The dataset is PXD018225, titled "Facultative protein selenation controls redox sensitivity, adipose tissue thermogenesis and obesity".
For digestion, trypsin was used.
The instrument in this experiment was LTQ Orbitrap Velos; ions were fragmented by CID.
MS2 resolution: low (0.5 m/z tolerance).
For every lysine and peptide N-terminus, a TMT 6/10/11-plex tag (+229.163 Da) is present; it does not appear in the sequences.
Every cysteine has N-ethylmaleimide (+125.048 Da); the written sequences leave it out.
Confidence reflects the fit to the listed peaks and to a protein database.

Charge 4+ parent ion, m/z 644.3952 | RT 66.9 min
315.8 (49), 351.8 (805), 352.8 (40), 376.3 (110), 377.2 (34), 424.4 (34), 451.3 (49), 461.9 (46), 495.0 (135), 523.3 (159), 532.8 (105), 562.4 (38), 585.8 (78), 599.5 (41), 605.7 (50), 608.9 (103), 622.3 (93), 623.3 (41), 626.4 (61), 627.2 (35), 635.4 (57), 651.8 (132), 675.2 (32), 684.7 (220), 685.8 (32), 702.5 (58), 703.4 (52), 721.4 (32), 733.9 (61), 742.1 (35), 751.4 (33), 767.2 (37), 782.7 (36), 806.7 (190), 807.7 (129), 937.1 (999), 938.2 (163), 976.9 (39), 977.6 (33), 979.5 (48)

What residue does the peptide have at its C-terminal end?
That is lysine (K).

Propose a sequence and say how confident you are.
KDPNKLVLCEVFK (confidence 0.99)

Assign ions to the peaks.
351.8 = b(2)^2; 376.3 = y(1); 377.2 = y(1) M+1; 495.0 = b(7)^3; 523.3 = y(2); 532.8 = b(8)^3; 608.9 = b(9)^3; 622.3 = y(3); 623.3 = y(3) M+1; 651.8 = b(10)^3; 684.7 = b(11)^3; 702.5 = b(2); 742.1 = b(7)^2; 751.4 = y(4); 937.1 = y(11)^2; 979.5 = y(5)

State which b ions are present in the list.
b2, b7, b8, b9, b10 and b11.

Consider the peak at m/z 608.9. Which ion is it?
The annotation at m/z 608.9 is b(9)^3, which stands for the first 9 residues (KDPNKLVLC), charge 3+.

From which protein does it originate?
Glutamine synthetase (Glul, P15105), residues 91 to 103.